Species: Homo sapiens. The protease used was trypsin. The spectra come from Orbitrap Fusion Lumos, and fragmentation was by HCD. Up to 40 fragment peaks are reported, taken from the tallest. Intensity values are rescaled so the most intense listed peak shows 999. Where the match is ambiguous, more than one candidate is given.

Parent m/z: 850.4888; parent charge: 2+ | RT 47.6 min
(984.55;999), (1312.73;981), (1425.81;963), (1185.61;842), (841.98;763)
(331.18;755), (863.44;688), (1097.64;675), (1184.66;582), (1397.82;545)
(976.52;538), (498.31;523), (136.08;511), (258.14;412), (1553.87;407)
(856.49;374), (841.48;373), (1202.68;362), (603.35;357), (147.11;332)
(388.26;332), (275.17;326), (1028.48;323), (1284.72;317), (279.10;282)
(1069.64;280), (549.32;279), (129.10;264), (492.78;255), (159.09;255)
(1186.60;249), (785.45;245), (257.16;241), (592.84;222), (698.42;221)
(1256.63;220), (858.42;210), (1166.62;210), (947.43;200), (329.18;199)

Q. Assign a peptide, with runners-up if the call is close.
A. IRIDSLSAQLSQLQK, probability 99%

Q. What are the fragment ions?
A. y1 (147.11) | y2 (275.17) | y3 (388.26) | y5 (603.35) | y11 (1202.68) | b4 (498.31) | b6 (698.42) | b7 (785.45) | b8 (856.49) | b9 (984.55) | b9^2 (492.78) | b10 (1097.64) | b10^2 (549.32) | b11 (1184.66) | b11^2 (592.84) | b12 (1312.73) | b13 (1425.81) | b14 (1553.87) | y1-H2O (129.10) | y2-H2O (257.16) | y2-NH3 (258.14) | a10 (1069.64) | a13 (1397.82) | precursor-H2O^2 (841.48) | precursor-NH3^2 (841.98) | internal-QLS (329.18)

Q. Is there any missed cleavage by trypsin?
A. 1, on the C-terminal side of R2.